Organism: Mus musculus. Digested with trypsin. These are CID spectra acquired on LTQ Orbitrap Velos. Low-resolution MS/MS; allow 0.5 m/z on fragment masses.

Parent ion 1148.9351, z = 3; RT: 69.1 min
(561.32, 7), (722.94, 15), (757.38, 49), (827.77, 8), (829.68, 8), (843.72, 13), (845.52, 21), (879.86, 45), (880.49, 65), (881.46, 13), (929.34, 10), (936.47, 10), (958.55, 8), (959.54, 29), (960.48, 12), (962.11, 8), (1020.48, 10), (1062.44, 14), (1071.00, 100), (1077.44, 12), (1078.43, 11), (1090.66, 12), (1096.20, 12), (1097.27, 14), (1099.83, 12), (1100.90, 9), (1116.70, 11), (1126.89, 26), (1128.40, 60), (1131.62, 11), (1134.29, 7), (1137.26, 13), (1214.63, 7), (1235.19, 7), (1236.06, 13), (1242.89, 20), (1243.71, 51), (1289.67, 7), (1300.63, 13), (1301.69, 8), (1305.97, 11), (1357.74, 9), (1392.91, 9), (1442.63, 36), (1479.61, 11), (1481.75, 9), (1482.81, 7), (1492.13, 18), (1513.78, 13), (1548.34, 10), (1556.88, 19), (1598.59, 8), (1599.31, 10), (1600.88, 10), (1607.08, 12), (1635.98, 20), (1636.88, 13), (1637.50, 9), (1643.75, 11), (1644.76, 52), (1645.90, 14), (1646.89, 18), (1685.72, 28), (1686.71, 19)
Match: (+229.16)-K(+229.16)Q(+0.98)EDFMTTMDANEEK(+229.16)INAVVETGR (0.45); (+229.16)-K(+229.16)QEDFMTTMDANEEK(+229.16)INAVVETGR picked at isotope +1 (0.30); (+229.16)-K(+229.16)QEDFMTTMDAN(+0.98)EEK(+229.16)INAVVETGR (0.20)
Protein match: Spectrin beta chain, non-erythrocytic 1 (Sptbn1, Q62261)
Taxon: Mus musculus
Measured neutral mass: 3443.783 Da
Fragment matches (first sequence): 561.32 -> y5; 722.94 -> y11 2+; 845.52 -> y8 or b3; 879.86 -> y14 2+ or b11 2+; 936.47 -> b12 2+; 958.55 -> y9; 1090.66 -> b5-NH3; 1235.19 -> b15-H2O 2+; 1300.63 -> y21 2+ or b16 2+; 1357.74 -> b17 2+; 1442.63 -> b19 2+; 1556.88 -> b21 2+ or y12-NH3; 1598.59 -> b22-H2O 2+; 1635.98 -> b23 2+